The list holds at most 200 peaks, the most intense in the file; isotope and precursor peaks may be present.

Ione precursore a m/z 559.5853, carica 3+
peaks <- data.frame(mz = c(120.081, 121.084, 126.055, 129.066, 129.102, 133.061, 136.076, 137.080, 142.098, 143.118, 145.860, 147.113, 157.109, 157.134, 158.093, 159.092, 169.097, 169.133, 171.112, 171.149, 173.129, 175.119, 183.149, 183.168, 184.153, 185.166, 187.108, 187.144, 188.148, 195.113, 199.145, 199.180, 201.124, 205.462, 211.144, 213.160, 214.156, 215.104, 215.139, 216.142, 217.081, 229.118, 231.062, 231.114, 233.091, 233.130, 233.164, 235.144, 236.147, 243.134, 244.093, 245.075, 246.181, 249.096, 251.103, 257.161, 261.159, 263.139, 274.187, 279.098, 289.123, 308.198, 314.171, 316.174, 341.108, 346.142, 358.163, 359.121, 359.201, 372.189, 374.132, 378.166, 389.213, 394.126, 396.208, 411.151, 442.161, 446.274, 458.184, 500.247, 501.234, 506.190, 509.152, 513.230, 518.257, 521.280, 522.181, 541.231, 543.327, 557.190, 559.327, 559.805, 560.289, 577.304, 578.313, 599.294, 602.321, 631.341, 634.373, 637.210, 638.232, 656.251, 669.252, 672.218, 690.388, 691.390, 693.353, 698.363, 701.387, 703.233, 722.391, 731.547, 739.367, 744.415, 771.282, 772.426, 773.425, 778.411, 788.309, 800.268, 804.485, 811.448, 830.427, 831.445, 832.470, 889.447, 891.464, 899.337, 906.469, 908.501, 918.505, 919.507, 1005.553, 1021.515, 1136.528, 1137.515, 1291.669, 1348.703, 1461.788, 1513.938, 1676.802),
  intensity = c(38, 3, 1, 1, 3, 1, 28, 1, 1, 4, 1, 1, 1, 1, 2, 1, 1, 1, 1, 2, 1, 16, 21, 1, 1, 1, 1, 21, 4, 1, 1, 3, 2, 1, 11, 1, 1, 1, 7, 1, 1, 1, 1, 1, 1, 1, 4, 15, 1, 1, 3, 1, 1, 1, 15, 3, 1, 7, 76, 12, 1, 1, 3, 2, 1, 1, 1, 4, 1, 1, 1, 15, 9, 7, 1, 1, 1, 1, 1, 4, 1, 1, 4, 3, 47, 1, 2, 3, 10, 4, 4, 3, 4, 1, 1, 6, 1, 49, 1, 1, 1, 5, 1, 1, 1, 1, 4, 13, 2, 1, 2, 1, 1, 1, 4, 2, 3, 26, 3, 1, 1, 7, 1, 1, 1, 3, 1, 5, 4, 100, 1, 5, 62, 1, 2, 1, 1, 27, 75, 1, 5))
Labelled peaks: 175.119 -> y1, 274.187 -> y2, 389.213 -> y3, 195.113 -> y3^2+, 518.257 -> y4, 631.341 -> y5, 316.174 -> y5^2+, 778.411 -> y6, 906.469 -> y7, 1136.528 -> y9, 263.139 -> b2, 378.166 -> b3, 541.231 -> b4, 656.251 -> b5, 771.282 -> b6, 899.337 -> b7, 157.109 -> y1-H2O, 158.093 -> y1-NH3, 257.161 -> y2-NH3, 372.189 -> y3-NH3, 500.247 -> y4-H2O, 501.234 -> y4-NH3, 889.447 -> y7-NH3, 235.144 -> a2, 187.108 -> int(DV-CO), 215.104 -> int(DV), 215.139 -> int(IE-CO), 217.081 -> int(ED-CO), 231.062 -> int(DD), 233.164 -> int(FI-CO), 243.134 -> int(IE), 244.093 -> int(DQ), 245.075 -> int(ED), 251.103 -> int(YD-CO), 261.159 -> int(FI), 279.098 -> int(YD), 358.163 -> int(IED), 359.121 -> int(DDQ), 394.126 -> int(DYD), 442.161 -> int(YDY), 506.190 -> int(DDQF), 509.152 -> int(DYDD), 522.181 -> int(YDDQ), 557.190 -> int(YDYD), 120.081 -> Imm-F, 136.076 -> Imm-Y, 121.084 -> Imm-F 13C, 137.080 -> Imm-Y 13C, 216.142 -> int(IE-CO) 13C, 236.147 -> a2 13C
ID: VYDYDDQFIEDVR [high]
PTMs: none
Theoretical neutral mass: 1675.7366 Da
Precursor error: -1.5 ppm
Explained intensity: 49%
Precursor neutral mass: 1675.734 Da
Order taken from the database: V1-Y2

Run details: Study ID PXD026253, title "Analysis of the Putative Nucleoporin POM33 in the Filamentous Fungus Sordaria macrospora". Biological source: Sordaria macrospora. The sample: material: mycelium; medium: biomalt maize medium (BMM), liquid; time: 3 days growth; extract: anti-TagRFP-T pulldown, in-gel tryptic digest. Cleavage enzyme: trypsin. Measurements were performed with Q Exactive HF as the instrument. Peaks come from MaxQuant's processed lists, in which most multiply charged fragments are given as 1+.